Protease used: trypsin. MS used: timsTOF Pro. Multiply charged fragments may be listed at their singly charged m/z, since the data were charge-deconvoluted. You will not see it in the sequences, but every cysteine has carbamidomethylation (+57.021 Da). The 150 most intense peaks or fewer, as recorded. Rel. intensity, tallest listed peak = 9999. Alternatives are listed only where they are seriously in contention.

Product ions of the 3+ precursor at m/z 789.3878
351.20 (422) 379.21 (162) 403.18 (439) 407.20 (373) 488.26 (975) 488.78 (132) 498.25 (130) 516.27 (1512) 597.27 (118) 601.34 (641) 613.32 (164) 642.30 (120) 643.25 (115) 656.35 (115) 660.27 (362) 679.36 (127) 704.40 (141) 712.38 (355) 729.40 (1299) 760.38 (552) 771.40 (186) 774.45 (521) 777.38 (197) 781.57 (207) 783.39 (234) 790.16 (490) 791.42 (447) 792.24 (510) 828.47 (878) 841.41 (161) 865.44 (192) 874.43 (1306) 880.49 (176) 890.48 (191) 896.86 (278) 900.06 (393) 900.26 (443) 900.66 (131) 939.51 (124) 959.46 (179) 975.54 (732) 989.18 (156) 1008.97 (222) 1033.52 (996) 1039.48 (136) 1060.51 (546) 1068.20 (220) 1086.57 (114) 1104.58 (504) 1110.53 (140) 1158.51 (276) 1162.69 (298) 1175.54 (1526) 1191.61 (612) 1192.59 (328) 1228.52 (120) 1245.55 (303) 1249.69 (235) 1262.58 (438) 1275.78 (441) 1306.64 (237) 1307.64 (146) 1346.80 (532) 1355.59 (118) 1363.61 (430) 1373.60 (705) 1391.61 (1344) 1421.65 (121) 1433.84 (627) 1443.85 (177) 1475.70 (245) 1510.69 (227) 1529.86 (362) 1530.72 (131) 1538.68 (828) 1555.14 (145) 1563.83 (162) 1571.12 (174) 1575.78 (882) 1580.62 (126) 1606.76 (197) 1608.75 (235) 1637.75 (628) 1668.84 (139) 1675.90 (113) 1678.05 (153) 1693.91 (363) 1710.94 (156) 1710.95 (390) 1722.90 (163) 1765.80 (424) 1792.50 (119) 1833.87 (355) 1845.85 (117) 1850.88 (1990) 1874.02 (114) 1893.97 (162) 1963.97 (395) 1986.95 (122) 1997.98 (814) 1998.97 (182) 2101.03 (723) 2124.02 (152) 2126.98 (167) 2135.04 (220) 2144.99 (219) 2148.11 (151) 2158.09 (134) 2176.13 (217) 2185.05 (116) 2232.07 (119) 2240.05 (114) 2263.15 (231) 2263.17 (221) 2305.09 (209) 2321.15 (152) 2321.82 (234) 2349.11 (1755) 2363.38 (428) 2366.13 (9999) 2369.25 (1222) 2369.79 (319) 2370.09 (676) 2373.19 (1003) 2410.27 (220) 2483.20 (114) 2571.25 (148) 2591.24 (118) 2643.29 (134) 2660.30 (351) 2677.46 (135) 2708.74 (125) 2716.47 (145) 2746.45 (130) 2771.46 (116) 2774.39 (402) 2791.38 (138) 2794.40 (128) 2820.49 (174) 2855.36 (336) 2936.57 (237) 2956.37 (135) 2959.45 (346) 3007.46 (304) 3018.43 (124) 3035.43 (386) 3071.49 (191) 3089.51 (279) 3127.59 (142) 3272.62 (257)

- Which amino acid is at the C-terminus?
  Lysine, symbol K.

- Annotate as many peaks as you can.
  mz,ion
351.20,y3 +FGK
488.26,y4 +H
601.34,y5 +L
729.40,y6 +Q
828.47,y7 +V
975.54,y8 +F
1104.58,y9 +E
1191.61,y10 +S
1306.64,y11 +D
1606.76,y13 +NW
1850.88,y15 +PF
1963.97,y16 +I
2101.03,y17 +H
403.18,b3 +HQH
516.27,b4 +I
613.32,b5 +P
760.38,b6 +F
874.43,b7 +N
1060.51,b8 +W
1175.54,b9 +D
1262.58,b10 +S
1391.61,b11 +E
1538.68,b12 +F
1637.75,b13 +V
1765.80,b14 +Q
1110.53,b18^2
712.38,y6-NH3
1086.57,y9-H2O
1475.70,y12-NH3
1833.87,y15-NH3
498.25,b4-H2O
1158.51,b9-NH3
1245.55,b10-NH3
1373.60,b11-H2O
2144.99,b17-H2O
1363.61,a11
1510.69,a12
783.39,precursor-H2O^3
2366.13,precursor
379.21,internal QHI
660.27,internal PFNWD
1307.64,y11 iso1

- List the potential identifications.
  HQHIPFNWDSEFVQLHFGK [firm, 99%]

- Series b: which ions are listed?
  b3, b4, b5, b6, b7, b8, b9, b10, b11, b12, b13, b14 and b18.